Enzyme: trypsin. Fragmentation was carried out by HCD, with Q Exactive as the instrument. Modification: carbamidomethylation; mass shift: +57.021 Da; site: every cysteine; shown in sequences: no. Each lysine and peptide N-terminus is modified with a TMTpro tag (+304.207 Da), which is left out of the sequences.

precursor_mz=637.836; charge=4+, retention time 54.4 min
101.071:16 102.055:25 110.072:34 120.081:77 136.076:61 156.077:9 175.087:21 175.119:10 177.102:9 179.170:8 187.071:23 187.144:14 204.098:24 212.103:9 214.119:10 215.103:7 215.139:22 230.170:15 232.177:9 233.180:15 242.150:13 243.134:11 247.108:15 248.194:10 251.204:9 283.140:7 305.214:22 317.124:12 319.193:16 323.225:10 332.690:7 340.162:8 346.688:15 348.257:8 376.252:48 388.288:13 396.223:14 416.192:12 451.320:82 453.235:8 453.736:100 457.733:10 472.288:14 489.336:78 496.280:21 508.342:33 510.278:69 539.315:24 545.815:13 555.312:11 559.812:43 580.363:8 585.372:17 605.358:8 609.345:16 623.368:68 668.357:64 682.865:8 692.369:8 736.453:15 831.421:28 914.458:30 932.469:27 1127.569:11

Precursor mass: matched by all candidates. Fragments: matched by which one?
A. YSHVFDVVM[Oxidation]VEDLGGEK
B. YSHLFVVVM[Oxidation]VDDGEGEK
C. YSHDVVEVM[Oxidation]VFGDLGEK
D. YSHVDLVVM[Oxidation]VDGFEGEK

Chosen: D (YSHVDLVVM[Oxidation]VDGFEGEK). Looking at matched b and y ions, we get 7 for A, 6 for B, 7 for C and 12 for D.

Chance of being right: 0.99
Marked peaks:
  451.320 y1+
  580.363 y2+
  319.193 y3++
  555.312 b2+
  692.369 b3+
  346.688 b3++
  396.223 b4++
  453.736 b5++
  510.278 b6++
  559.812 b7++
  609.345 b8++
  682.865 b9++
  102.055 imm E
  110.072 imm H
  120.081 imm F
  136.076 imm Y
  305.214 cleaved tag